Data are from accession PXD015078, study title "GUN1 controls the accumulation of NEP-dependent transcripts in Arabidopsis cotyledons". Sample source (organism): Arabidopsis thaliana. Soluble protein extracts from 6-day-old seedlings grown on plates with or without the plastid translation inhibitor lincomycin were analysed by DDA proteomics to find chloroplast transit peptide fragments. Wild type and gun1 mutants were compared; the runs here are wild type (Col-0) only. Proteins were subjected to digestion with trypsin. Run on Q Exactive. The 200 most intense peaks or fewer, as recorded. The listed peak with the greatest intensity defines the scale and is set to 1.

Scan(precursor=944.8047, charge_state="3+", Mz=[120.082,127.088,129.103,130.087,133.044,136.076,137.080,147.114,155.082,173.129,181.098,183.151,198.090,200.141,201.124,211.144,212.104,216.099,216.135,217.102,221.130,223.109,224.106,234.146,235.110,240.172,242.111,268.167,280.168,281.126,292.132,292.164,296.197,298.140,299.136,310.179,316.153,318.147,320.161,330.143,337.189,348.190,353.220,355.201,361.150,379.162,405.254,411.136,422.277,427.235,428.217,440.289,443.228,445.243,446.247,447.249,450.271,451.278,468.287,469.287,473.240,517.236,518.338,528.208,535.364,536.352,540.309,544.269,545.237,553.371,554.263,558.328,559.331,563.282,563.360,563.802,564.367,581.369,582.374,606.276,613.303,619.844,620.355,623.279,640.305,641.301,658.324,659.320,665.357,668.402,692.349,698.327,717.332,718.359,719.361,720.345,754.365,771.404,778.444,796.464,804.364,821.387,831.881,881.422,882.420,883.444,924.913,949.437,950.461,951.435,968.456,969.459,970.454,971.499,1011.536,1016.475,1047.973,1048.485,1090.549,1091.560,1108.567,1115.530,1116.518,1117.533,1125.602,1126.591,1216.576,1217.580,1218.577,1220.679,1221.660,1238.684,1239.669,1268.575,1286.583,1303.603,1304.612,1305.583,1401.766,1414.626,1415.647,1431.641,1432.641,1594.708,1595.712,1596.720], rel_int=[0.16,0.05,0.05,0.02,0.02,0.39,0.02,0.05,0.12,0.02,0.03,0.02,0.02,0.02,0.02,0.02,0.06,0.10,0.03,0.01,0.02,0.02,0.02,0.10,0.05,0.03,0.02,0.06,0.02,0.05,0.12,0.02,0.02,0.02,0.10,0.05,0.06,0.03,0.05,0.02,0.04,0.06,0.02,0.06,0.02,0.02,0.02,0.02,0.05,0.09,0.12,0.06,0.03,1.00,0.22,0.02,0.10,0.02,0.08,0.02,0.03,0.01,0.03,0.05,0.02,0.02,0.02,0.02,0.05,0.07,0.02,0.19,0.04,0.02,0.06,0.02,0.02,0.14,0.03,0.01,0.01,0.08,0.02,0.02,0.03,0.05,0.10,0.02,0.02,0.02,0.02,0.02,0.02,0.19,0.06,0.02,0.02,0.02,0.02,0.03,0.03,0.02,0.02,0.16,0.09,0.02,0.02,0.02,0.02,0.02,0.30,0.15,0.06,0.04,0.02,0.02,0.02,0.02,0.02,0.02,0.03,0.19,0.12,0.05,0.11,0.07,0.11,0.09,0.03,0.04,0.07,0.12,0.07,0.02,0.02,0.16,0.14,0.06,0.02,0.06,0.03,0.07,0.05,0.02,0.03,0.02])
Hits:
1) GPLSLISQSQNLYQSTFSYC[Carbamidomethyl]LPNSK, very strong
Modifications: carbamidomethylation on C20; Elemental formula: C125H194N32O41S; Calculated monoisotopic mass: 2831.3800 Da; Mass error: +4.3 ppm; Matched intensity: 76%; Residues whose order the peaks leave open: G1-P2, S9-N11
Matched peaks:
| m/z | ion |
|---|---|
| 147.114 | y(1) +K |
| 234.146 | y(2) +S |
| 348.190 | y(3) +N |
| 445.243 | y(4) +P |
| 558.328 | y(5) +L |
| 718.359 | y(6) +C[Carbamidomethyl] |
| 881.422 | y(7) +Y |
| 968.456 | y(8) +S |
| 1115.530 | y(9) +F |
| 1216.576 | y(10) +T |
| 1303.603 | y(11) +S |
| 1594.708 | y(13) +YQ |
| 155.082 | b(2) +GP |
| 268.167 | b(3) +L |
| 355.201 | b(4) +S |
| 468.287 | b(5) +L |
| 581.369 | b(6) +I |
| 668.402 | b(7) +S |
| 796.464 | b(8) +Q |
| 1125.602 | b(11) +SQN |
| 1238.684 | b(12) +L |
| 1401.766 | b(13) +Y |
| 129.103 | y(1)-H2O |
| 130.087 | y(1)-NH3 |
| 216.135 | y(2)-H2O |
| 427.235 | y(4)-H2O |
| 428.217 | y(4)-NH3 |
| 540.309 | y(5)-H2O |
| 951.435 | y(8)-NH3 |
| 1286.583 | y(11)-NH3 |
| 1414.626 | y(12)-NH3 |
| 337.189 | b(4)-H2O |
| 450.271 | b(5)-H2O |
| 563.360 | b(6)-H2O |
| 778.444 | b(8)-H2O |
| 1108.567 | b(11)-NH3 |
| 1220.679 | b(12)-H2O |
| 1221.660 | b(12)-NH3 |
| 127.088 | a(2) |
| 240.172 | a(3) |
| 440.289 | a(5) |
| 553.371 | a(6) |
| 173.129 | internal LS-CO |
| 183.151 | internal PL-CO |
| 198.090 | internal SQ-H2O |
| 201.124 | internal LS |
| 211.144 | internal PL |
| 212.104 | internal PN |
| 216.099 | internal SQ |
| 235.110 | internal FS |
| 281.126 | internal PNS-H2O |
| 292.132 | internal YQ |
| 299.136 | internal PNS |
| 330.143 | internal SQN |
| 361.150 | internal YQS-H2O |
| 379.162 | internal YQS |
| 411.136 | internal SYC[Carbamidomethyl] |
| 443.228 | internal SQNL |
| 120.082 | Imm-F |
| 133.044 | Imm-C(cam) |
| 136.076 | Imm-Y |
| 137.080 | Imm-Y iso1 |
| 217.102 | internal SQ iso1 |
| 446.247 | y(4) iso1 |
| 447.249 | y(4) iso2 |
| 451.278 | b(5)-H2O iso1 |
| 469.287 | b(5) iso1 |
| 559.331 | y(5) iso1 |
| 564.367 | b(6)-H2O iso1 |
| 582.374 | b(6) iso1 |
| 719.361 | y(6) iso1 |
| 882.420 | y(7) iso1 |
| 969.459 | y(8) iso1 |
| 970.454 | y(8) iso2 |
| 1217.580 | y(10) iso1 |
| 1218.577 | y(10) iso2 |
| 1304.612 | y(11) iso1 |
| 1595.712 | y(13) iso1 |
| 1596.720 | y(13) iso2 |